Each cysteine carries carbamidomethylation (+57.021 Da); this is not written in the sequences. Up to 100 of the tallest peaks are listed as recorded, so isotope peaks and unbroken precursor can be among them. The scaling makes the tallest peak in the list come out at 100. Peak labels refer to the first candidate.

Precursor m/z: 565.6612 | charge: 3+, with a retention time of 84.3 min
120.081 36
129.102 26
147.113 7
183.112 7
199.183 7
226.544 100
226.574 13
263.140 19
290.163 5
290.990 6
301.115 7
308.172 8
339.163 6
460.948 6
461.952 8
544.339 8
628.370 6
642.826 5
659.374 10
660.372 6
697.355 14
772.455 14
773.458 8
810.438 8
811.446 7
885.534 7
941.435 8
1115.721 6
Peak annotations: 129.10 -> y1-H2O; 147.11 -> y1; 544.34 -> y6; 659.37 -> y7; 660.37 -> y7 13C; 697.36 -> b6; 772.46 -> y8; 773.46 -> y8 13C; 810.44 -> b7; 811.45 -> b7 13C; 885.53 -> y9
Peptide call: DLKPENILLDAGGVLK [fairly confident]
Modified residues: none
Chemical formula: C76H131N19O24
Theoretical neutral mass: 1693.9614 Da
Backbone bonds with an ion: 6 of 15
Protein match: non-specific serine/threonine protein kinase (FOMPIDRAFT_1054474, S8F8L5)
Location: 143-158
Observed mass: 1693.962 Da

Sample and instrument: In terms of species, the sample is from Fomitopsis pinicola. Peptides were produced with trypsin as the protease. Spectra were acquired on Orbitrap Exploris 480.